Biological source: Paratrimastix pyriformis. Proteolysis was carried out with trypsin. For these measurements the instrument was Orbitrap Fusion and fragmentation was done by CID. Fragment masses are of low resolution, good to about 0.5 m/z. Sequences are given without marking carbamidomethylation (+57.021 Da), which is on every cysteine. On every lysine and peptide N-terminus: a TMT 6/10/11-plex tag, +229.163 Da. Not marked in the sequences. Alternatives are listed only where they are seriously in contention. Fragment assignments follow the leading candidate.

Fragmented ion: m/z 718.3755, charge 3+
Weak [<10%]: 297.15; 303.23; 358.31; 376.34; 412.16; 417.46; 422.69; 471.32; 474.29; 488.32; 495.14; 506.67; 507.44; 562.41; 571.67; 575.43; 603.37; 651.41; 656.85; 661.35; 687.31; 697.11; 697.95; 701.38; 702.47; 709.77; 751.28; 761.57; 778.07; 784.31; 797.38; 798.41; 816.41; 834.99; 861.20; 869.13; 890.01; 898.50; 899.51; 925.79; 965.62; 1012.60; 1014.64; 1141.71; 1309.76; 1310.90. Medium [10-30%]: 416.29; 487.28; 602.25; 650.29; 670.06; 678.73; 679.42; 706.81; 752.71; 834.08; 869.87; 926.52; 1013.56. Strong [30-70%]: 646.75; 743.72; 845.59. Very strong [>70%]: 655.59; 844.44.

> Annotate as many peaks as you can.
303.23 (y2), 416.29 (y3), 487.28 (y4), 488.32 (y4+i), 602.25 (b4), 603.37 (b4+i), 650.29 (y5), 651.41 (y5+i), 655.59 (y11(2+)), 670.06 (b11-H2O(2+)), 678.73 (b11(2+)), 743.72 (b12-H2O(2+)), 752.71 (b12(2+)), 797.38 (y6), 834.08 (b13(2+)), 844.44 (b6), 845.59 (b6+i), 869.87 (b14(2+)), 898.50 (y7), 1012.60 (b8), 1013.56 (y8), 1014.64 (y8+i), 1309.76 (y11)

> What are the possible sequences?
DGTVLEPAQDTFYAIQR
Confidence in the match: almost certain

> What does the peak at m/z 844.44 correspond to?
m/z 844.44 is due to b6, that is, the first 6 residues (DGTVLE), charge 1+.

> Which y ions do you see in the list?
y2, y3, y4, y5, y6, y7, y8 and y11.

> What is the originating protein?
protein-tyrosine-phosphatase (PAPYR_8342, A0ABQ8UDJ4), residues 963 to 979.